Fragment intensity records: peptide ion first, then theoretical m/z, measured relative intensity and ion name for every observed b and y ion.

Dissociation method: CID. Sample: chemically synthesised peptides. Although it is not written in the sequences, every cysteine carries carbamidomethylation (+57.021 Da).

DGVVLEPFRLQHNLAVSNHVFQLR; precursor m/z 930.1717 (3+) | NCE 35
-----
272.124; 38 = b3
282.169; 4 = y4++
288.203; 19 = y2
371.193; 42 = b4
400.232; 30 = y6++
416.262; 41 = y3
457.254; 48 = y7++
484.277; 46 = b5
507.274; 19 = b9++
550.304; 44 = y9++
563.330; 186 = y4
613.319; 60 = b6
642.365; 48 = y11++
662.398; 154 = y5
696.375; 106 = b12++
699.386; 93 = y12++
710.372; 42 = b7
753.397; 419 = b13++
767.916; 121 = y13++
799.457; 214 = y6
809.939; 453 = b14++
831.945; 68 = y14++
845.457; 566 = b15++
857.440; 64 = b8
888.487; 141 = y15++
894.991; 271 = b16++
913.500; 306 = y7
938.507; 31 = b17++
966.537; 61 = y16++
995.529; 97 = b18++
1000.532; 518 = y8
1013.541; 42 = b9
1040.072; 30 = y17++
1064.058; 98 = b19++
1088.598; 1000 = y18++
1099.601; 406 = y9
1113.593; 178 = b20++
1126.625; 44 = b10
1153.119; 471 = y19++
1170.638; 344 = y10
1187.127; 72 = b21++
1209.661; 562 = y20++
1251.156; 104 = b22++
1254.684; 149 = b11
1259.196; 225 = y21++
1283.722; 110 = y11
1308.730; 78 = y22++
1391.743; 43 = b12
1397.765; 79 = y12
1505.786; 16 = b13
1534.824; 6 = y13
1618.870; 12 = b14
1662.882; 2 = y14
1689.907; 17 = b15
1775.966; 2 = y15
1788.976; 14 = b16
1876.008; 2 = b17
-----

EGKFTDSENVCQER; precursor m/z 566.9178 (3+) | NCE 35
-----
175.119; 33 = y1
187.071; 4 = b2
296.629; 131 = y4++
304.162; 83 = y2
315.166; 22 = b3
346.163; 87 = y5++
383.174; 6 = b7++
403.185; 157 = y6++
432.220; 207 = y3
447.696; 35 = b8++
462.235; 5 = b4
467.706; 29 = y7++
504.717; 132 = b9++
511.222; 29 = y8++
554.251; 471 = b10++
592.251; 1000 = y4
619.259; 10 = y10++
634.267; 40 = b11++
678.309; 16 = b6
691.319; 157 = y5
692.794; 54 = y11++
698.296; 53 = b12++
756.841; 3 = y12++
762.817; 53 = b13++
765.341; 13 = b7
785.352; 5 = y13++
805.362; 142 = y6
894.384; 53 = b8
934.405; 17 = y7
1008.427; 46 = b9
1021.437; 2 = y8
1107.495; 27 = b10
1136.464; 1 = y9
1267.526; 2 = b11
-----

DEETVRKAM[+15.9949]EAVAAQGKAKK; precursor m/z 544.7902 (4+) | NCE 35
-----
158.785; 3 = y4+++
220.478; 58 = y6+++
237.674; 2 = y4++
244.157; 51 = y7+++
245.077; 320 = b2
266.184; 86 = y5++
267.836; 11 = y8+++
275.208; 46 = y2
310.494; 24 = b8+++
324.538; 28 = y10+++
330.214; 54 = y6++
346.245; 118 = y3
365.672; 97 = b6++
365.732; 97 = y7++
374.119; 183 = b3
401.251; 53 = y8++
416.564; 107 = y12+++
426.199; 110 = b11+++
429.719; 87 = b7++
440.243; 177 = y13+++
450.785; 197 = y9++
459.222; 130 = b12+++
465.238; 156 = b8++
474.340; 179 = y4
475.167; 169 = b4
486.303; 401 = y10++
531.361; 835 = y5
538.756; 582 = b9++
549.267; 42 = b15+++
550.825; 87 = y11++
567.998; 122 = y16+++
568.274; 152 = b16+++
574.235; 301 = b5
601.680; 778 = y17+++
603.277; 172 = b10++
610.972; 118 = b17+++
624.342; 253 = y12++
634.651; 459 = b18+++
638.796; 1000 = b11++
644.695; 720 = y18+++
659.420; 256 = y6
687.709; 263 = y19+++
688.330; 530 = b12++
723.848; 661 = b13++
723.909; 661 = y14++
730.337; 260 = b6
730.457; 260 = y7
759.367; 398 = b14++
801.494; 86 = y8
823.396; 112 = b15++
851.493; 16 = y16++
851.907; 110 = b16++
858.432; 96 = b7
900.562; 42 = y9
915.954; 125 = b17++
929.469; 53 = b8
951.473; 127 = b18++
971.600; 4 = y10
1015.520; 13 = b19++
1031.060; 4 = y19++
1076.504; 7 = b9
1100.642; 7 = y11
1205.547; 12 = b10
1276.584; 2 = b11
1375.652; 4 = b12
-----

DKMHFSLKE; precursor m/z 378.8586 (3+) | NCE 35
-----
122.568; 1 = b2++
148.060; 264 = y1
195.123; 21 = y3++
238.639; 20 = y4++
244.129; 61 = b2
256.618; 277 = b4++
276.155; 102 = y2
312.174; 548 = y5++
330.152; 297 = b5++
375.170; 4 = b3
389.239; 193 = y3
430.210; 108 = b7++
446.223; 1000 = y7++
476.271; 735 = y4
494.258; 596 = b8++
510.271; 107 = y8++
512.229; 641 = b4
623.340; 353 = y5
659.297; 37 = b5
746.329; 17 = b6
760.399; 28 = y6
859.413; 131 = b7
891.439; 1 = y7
-----

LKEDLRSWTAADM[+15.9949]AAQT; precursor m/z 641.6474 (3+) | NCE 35
-----
242.186; 17 = b2
243.632; 1 = b4++
248.124; 35 = y2
319.161; 5 = y3
371.229; 4 = b3
378.224; 3 = b6++
390.198; 3 = y4
421.740; 7 = b7++
486.256; 38 = b4
514.780; 34 = b8++
537.234; 8 = y5
565.304; 118 = b9++
599.340; 6 = b5
600.822; 71 = b10++
636.341; 5 = b11++
652.261; 4 = y6
693.854; 36 = b12++
719.343; 10 = y13++
755.441; 5 = b6
767.372; 90 = b13++
794.335; 15 = y8
802.891; 339 = b14++
838.409; 915 = b15++
841.378; 12 = y15++
842.473; 5 = b7
895.383; 8 = y9
902.438; 1000 = b16++
905.425; 7 = y16++
1028.552; 2 = b8
1081.462; 1 = y10
1129.600; 1 = b9
1168.494; 1 = y11
1200.637; 1 = b10
1386.701; 1 = b12
1533.737; 1 = b13
-----

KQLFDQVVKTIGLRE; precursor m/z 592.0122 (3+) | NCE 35
-----
209.126; 1 = y3++
237.637; 1 = y4++
257.161; 9 = b2
259.160; 2 = b4++
294.179; 3 = y5++
304.162; 12 = y2
344.703; 7 = y6++
370.245; 15 = b3
380.703; 6 = b6++
408.751; 63 = y7++
417.246; 22 = y3
430.237; 11 = b7++
458.285; 58 = y8++
474.267; 261 = y4
507.819; 17 = y9++
517.313; 21 = b4
543.819; 249 = b9++
571.848; 166 = y10++
587.351; 35 = y5
594.343; 1 = b10++
629.362; 67 = y11++
632.340; 97 = b5
650.885; 26 = b11++
679.396; 11 = b12++
688.399; 423 = y6
702.896; 246 = y12++
735.938; 11 = b13++
759.438; 828 = y13++
760.399; 191 = b6
816.494; 221 = y7
823.467; 1000 = y14++
859.467; 110 = b7
915.562; 80 = y8
958.536; 139 = b8
1014.631; 12 = y9
1086.631; 22 = b9
1142.689; 13 = y10
1257.716; 8 = y11
1404.785; 4 = y12
-----

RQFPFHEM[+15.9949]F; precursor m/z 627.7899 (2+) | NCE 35
-----
265.148; 1 = b4++
285.167; 39 = b2
313.122; 100 = y2
407.211; 170 = b6++
412.176; 1 = y6++
432.235; 275 = b3
442.164; 61 = y3
471.733; 659 = b7++
529.288; 32 = b4
545.250; 1000 = b8++
579.223; 185 = y4
676.357; 301 = b5
726.292; 26 = y5
813.415; 506 = b6
823.344; 239 = y6
942.458; 255 = b7
970.413; 36 = y7
1089.493; 3 = b8
1098.471; 10 = y8
-----

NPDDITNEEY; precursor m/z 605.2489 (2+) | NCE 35
-----
182.081; 283 = y1
212.103; 15 = b2
311.124; 172 = y2
327.130; 11 = b3
440.166; 82 = y3
442.157; 50 = b4
554.209; 173 = y4
555.241; 770 = b5
655.257; 377 = y5
656.289; 283 = b6
768.341; 58 = y6
770.332; 104 = b7
883.368; 39 = y7
899.374; 425 = b8
998.395; 4 = y8
1028.417; 1000 = b9
1095.448; 4 = y9
-----

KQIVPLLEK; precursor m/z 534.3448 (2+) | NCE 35
-----
257.161; 63 = b2
276.155; 73 = y2
283.687; 1 = b5++
300.192; 45 = y5++
340.229; 2 = b6++
349.726; 20 = y6++
370.245; 81 = b3
389.239; 51 = y3
396.771; 8 = b7++
406.268; 4 = y7++
461.292; 624 = b8++
469.313; 221 = b4
470.297; 174 = y8++
502.324; 21 = y4
566.366; 7 = b5
599.376; 711 = y5
679.450; 69 = b6
698.445; 333 = y6
792.534; 141 = b7
811.529; 807 = y7
921.577; 197 = b8
939.587; 1000 = y8
-----

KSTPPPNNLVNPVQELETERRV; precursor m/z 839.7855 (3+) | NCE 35
-----
256.147; 2 = b5++
274.187; 5 = y2
280.169; 1 = y4++
317.182; 14 = b3
330.693; 13 = y5++
395.214; 5 = y6++
414.235; 5 = b4
430.288; 24 = y3
451.756; 31 = y7++
475.259; 4 = b9++
511.287; 9 = b5
516.278; 3 = y8++
559.331; 3 = y4
580.307; 3 = y9++
581.814; 5 = b11++
608.340; 6 = b6
629.841; 6 = y10++
630.341; 6 = b12++
660.379; 15 = y5
678.367; 43 = y11++
722.383; 27 = b7
743.904; 4 = b14++
784.923; 110 = y13++
808.426; 44 = b15++
841.465; 5 = y14++
898.487; 58 = y15++
902.505; 9 = y7
929.489; 2 = b17++
949.510; 7 = b9
955.508; 38 = y16++
1004.035; 416 = y17++
1031.548; 8 = y8
1044.534; 42 = b19++
1048.579; 10 = b10
1052.561; 572 = y18++
1101.087; 1000 = y19++
1122.585; 11 = b20++
1151.611; 196 = y20++
1159.607; 4 = y9
1162.621; 12 = b11
1195.127; 408 = y21++
1200.635; 13 = b21++
1258.675; 1 = y10
1259.674; 2 = b12
1355.728; 4 = y11
1358.743; 2 = b13
1469.771; 1 = y12
1486.801; 1 = b14
1568.839; 1 = y13
1615.844; 4 = b15
1681.923; 1 = y14
1728.928; 1 = b16
1857.970; 2 = b17
1959.018; 1 = b18
-----

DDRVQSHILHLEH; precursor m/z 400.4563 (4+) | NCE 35
-----
143.063; 1 = y2++
156.077; 163 = y1
179.092; 4 = y4+++
194.085; 8 = b3++
199.605; 45 = y3++
216.787; 9 = y5+++
231.061; 26 = b2
268.135; 51 = y4++
280.132; 3 = b7+++
285.119; 54 = y2
300.168; 84 = y7+++
307.648; 44 = b5++
317.826; 4 = b8+++
324.677; 48 = y5++
329.179; 64 = y8+++
351.164; 11 = b6++
371.865; 1000 = y9+++
381.219; 232 = y6++
387.162; 140 = b3
398.203; 1 = y3
404.888; 9 = y10+++
419.694; 55 = b7++
438.902; 3 = b11+++
449.748; 144 = y7++
456.921; 159 = y11+++
476.236; 133 = b8++
481.916; 69 = b12+++
486.231; 109 = b4
493.264; 341 = y8++
495.264; 129 = y12+++
532.778; 107 = b9++
535.262; 50 = y4
557.294; 23 = y9++
601.307; 61 = b10++
606.828; 10 = y10++
614.289; 41 = b5
648.346; 54 = y5
657.849; 4 = b11++
701.321; 23 = b6
722.371; 1 = b12++
761.430; 32 = y6
838.380; 7 = b7
898.489; 1 = y7
951.464; 4 = b8
1064.548; 3 = b9
-----

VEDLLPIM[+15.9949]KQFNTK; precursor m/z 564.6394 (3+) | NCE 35
-----
229.118; 79 = b2
248.160; 2 = y2
255.140; 1 = y4++
319.169; 2 = y5++
344.145; 35 = b3
362.203; 3 = y3
383.216; 5 = y6++
456.734; 11 = y7++
457.229; 35 = b4
509.272; 10 = y4
513.276; 10 = y8++
528.294; 10 = b9++
570.313; 4 = b5
592.323; 5 = b10++
618.344; 126 = y10++
637.330; 8 = y5
667.366; 4 = b6
674.886; 89 = y11++
722.879; 9 = b12++
732.400; 1000 = y12++
765.425; 19 = y6
773.403; 12 = b13++
780.450; 19 = b7
796.921; 150 = y13++
912.461; 17 = y7
927.486; 7 = b8
1025.545; 1 = y8
1122.598; 2 = y9
-----

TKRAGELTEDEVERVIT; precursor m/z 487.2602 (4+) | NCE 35
-----
172.108; 1 = b5+++
215.122; 3 = b6+++
229.148; 2 = b4++
230.150; 1 = b2
233.150; 8 = y2
252.817; 1 = b7+++
286.500; 1 = b8+++
309.184; 6 = y5++
322.180; 1 = b6++
329.514; 1 = b9+++
332.218; 1 = y3
358.719; 33 = y6++
367.856; 2 = b10+++
378.722; 1 = b7++
386.251; 1 = b3
410.870; 29 = b11+++
423.240; 2 = y7++
429.246; 25 = b8++
443.893; 52 = b12+++
480.753; 9 = y8++
493.767; 10 = b9++
514.310; 1 = b5
538.941; 30 = b14+++
551.280; 44 = b10++
571.964; 358 = b15+++
609.658; 1000 = b16+++
615.662; 177 = y16+++
615.802; 177 = b11++
617.362; 95 = y5
643.352; 2 = b6
665.336; 34 = b12++
716.430; 13 = y6
745.373; 1 = y13++
756.436; 2 = b7
807.908; 2 = b14++
845.473; 1 = y7
857.442; 70 = b15++
857.484; 70 = b8
960.500; 1 = y8
986.527; 1 = b9
1101.553; 1 = b10
-----

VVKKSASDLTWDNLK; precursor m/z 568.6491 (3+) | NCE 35
-----
199.144; 111 = b2
228.171; 14 = b4++
245.137; 5 = y4++
260.197; 37 = y2
271.687; 2 = b5++
307.205; 6 = b6++
327.239; 11 = b3
338.177; 44 = y5++
350.721; 15 = b7++
374.240; 129 = y3
388.701; 116 = y6++
408.235; 282 = b8++
445.243; 48 = y7++
455.334; 55 = b4
464.777; 168 = b9++
489.267; 322 = y4
502.756; 77 = y8++
515.301; 238 = b10++
542.366; 35 = b5
546.272; 23 = y9++
608.340; 39 = b11++
613.403; 49 = b6
625.307; 16 = y11++
665.854; 179 = b12++
675.346; 949 = y5
689.354; 132 = y12++
700.435; 67 = b7
722.875; 62 = b13++
753.402; 1000 = y13++
776.394; 807 = y6
779.417; 150 = b14++
802.936; 153 = y14++
815.462; 90 = b8
889.478; 184 = y7
928.546; 102 = b9
1004.505; 28 = y8
1029.594; 33 = b10
1091.537; 9 = y9
1162.574; 2 = y10
1215.673; 1 = b11
1249.606; 14 = y11
1377.701; 2 = y12
-----